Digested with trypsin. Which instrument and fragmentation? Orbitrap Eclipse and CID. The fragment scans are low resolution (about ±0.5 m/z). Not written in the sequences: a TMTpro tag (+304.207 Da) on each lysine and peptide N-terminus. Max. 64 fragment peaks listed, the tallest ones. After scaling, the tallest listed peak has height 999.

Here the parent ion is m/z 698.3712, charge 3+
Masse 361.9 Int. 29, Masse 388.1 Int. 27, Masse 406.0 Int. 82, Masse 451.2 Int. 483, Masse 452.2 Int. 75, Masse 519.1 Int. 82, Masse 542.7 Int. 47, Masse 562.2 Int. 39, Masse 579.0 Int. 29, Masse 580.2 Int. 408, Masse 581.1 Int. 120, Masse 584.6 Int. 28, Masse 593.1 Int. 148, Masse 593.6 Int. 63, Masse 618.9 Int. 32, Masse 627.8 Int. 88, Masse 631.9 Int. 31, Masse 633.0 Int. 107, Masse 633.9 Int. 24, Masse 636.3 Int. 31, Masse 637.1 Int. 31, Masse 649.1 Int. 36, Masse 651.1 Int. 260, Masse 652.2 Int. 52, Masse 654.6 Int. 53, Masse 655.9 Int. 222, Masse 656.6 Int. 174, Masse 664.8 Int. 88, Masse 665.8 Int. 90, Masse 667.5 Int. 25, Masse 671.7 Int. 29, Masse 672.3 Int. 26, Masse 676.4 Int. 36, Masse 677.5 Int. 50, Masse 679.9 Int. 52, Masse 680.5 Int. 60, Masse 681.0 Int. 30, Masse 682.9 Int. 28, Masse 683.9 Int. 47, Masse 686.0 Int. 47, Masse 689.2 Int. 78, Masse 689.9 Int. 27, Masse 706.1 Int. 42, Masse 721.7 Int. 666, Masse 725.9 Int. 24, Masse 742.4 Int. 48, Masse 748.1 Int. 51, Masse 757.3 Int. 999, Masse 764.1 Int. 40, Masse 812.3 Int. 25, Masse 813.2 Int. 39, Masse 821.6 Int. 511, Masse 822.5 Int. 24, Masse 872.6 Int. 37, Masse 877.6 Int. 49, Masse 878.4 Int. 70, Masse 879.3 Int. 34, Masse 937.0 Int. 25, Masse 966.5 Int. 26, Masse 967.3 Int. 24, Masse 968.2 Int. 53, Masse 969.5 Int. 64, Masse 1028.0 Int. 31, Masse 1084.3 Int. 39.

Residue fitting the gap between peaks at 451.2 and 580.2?
The spacing comes out at 129.0. That corresponds to glutamate (E), residue mass 129.0.

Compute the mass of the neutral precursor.
2092.092 Da [(m/z − 1.00728) × 3].

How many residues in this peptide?
The peptide has 13 residues.

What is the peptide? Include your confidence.
M(ox)NIEEFTSGLAEK (0.99)

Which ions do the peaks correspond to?
* 451.2 = y1
* 562.2 = y2-H2O
* 580.2 = y2
* 581.1 = y2 13C
* 593.1 = b7^2+
* 627.8 = b8-H2O^2+
* 651.1 = y3 or a3
* 656.6 = b9-H2O^2+ or b9-NH3^2+
* 665.8 = b9^2+
* 721.7 = b10^2+
* 757.3 = b11^2+

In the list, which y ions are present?
y1 and y2.

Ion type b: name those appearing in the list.
b7, b9, b10 and b11.

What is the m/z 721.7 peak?
The peak at m/z 721.7 is b10^2+: the first 10 residues (MNIEEFTSGL), charge 2+.

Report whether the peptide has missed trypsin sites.
No, none.